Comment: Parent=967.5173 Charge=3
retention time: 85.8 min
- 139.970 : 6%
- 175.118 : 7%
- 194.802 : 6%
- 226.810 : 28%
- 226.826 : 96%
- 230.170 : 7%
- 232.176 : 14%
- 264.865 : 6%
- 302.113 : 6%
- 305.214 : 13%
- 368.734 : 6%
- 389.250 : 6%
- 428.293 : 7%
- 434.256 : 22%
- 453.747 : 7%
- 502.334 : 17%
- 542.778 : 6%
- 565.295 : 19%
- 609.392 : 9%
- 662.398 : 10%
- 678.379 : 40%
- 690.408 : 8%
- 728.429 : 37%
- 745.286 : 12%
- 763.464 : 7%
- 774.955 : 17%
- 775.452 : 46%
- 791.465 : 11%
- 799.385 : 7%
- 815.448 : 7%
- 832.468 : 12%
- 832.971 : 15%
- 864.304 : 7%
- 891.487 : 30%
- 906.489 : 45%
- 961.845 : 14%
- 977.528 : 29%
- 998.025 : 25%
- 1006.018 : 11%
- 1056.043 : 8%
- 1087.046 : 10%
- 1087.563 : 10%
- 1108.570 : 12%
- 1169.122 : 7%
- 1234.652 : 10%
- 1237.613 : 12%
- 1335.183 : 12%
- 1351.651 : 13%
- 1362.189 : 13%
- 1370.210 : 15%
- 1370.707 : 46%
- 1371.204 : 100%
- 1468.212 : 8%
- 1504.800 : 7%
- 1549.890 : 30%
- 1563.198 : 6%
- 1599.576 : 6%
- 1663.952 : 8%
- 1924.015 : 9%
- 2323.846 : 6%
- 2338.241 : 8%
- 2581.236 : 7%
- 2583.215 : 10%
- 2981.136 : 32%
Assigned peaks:
175.118: y1
389.250: y3
502.334: y4
728.429: y6
891.487: y7
662.398: y8^2
1549.890: y10
775.452: y10^2
832.468: y11^2
1924.015: y13
998.025: y14^2
434.256: b1
565.295: b2
678.379: b3
791.465: b4
906.489: b5
977.528: b6
1108.570: b7
1237.613: b8
1351.651: b9
763.464: a4
961.845: p-NH3^3
305.214: cleaved tag
832.971: y11^2 iso1
Possible peptides:
* (tmtpro)-EMLLDAMENPEK(tmtpro)YPQ(deam)LTIR (confidence 98%)
PTMs: a TMTpro tag on the N-terminus, a TMTpro tag on K12 and deamidation on Q15
Elemental formula: C116[13C]14H212N26[15N]4O39S2
Theoretical neutral mass: 2899.5320 Da
Error: -0.7 ppm
Backbone bonds with an ion: 15 of 18

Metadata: The proteins were cleaved with trypsin. Recorded on Orbitrap Fusion Lumos.